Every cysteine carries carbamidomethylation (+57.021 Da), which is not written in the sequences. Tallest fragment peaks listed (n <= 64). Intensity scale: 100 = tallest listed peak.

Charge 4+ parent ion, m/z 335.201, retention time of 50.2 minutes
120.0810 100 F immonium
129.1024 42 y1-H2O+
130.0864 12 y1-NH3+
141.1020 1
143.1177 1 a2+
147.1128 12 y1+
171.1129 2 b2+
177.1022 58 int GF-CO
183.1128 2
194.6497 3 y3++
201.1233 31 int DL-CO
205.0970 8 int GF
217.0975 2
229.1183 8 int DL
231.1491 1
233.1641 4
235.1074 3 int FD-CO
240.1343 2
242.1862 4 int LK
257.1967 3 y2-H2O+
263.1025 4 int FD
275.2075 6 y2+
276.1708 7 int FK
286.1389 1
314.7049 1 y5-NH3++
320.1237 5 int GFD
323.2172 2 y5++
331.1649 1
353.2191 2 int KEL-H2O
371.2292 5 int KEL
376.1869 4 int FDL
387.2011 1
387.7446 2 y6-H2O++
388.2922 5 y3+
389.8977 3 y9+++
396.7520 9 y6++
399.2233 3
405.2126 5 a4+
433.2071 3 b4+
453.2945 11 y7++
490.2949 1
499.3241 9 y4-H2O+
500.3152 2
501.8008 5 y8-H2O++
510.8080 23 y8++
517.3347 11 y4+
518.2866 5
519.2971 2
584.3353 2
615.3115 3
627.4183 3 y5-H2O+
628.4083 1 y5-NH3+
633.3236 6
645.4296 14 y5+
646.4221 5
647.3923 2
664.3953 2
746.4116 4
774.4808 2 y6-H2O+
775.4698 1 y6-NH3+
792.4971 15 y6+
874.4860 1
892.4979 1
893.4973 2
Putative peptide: LGFDLFKELKK (prob. 99%)
PTMs: none
Calculated monoisotopic mass: 1336.7755 Da
Observed mass: 1336.775 Da
Residues the ladder does not order: L1-G2

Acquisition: This one is from Homo sapiens. Proteins were subjected to digestion with trypsin. Fragmentation: HCD.